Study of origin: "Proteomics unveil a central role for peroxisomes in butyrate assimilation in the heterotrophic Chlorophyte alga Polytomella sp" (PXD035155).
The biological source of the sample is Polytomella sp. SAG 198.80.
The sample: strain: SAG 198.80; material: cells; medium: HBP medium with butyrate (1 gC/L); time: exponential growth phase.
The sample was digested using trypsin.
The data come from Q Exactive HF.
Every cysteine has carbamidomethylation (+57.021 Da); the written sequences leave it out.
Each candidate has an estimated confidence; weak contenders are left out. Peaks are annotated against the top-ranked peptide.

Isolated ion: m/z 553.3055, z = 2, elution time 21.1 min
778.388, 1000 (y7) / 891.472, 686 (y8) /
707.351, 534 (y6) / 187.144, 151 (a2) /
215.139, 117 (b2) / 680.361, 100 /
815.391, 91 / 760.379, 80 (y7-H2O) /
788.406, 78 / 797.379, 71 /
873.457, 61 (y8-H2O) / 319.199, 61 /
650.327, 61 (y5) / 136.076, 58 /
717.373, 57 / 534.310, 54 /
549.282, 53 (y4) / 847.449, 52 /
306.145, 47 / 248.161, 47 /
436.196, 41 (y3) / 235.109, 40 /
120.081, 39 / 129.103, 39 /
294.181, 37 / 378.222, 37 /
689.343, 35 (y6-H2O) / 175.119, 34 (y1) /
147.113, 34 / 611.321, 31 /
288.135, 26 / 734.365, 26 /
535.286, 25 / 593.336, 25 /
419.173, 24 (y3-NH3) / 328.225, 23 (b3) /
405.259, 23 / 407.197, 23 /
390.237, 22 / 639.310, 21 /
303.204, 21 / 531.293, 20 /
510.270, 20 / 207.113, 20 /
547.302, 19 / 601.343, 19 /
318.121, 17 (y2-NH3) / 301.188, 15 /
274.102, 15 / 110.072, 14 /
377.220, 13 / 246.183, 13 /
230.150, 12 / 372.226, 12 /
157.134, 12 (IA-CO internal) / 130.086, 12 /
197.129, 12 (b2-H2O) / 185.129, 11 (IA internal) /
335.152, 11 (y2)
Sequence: TLIAGTLTCR (99%)
Modifications: only the fixed ones | Chemical formula: C46H84N14O15S | Theoretical neutral mass: 1104.5961 Da | Share of listed intensity explained: 68% | Protein match: Glucose-6-phosphate 1-dehydrogenase (PPAR00522_LOCUS2316, A0A7S0UPM6) | Observed mass: 1104.596 Da | Order not fixed by the main ion series: T1-L2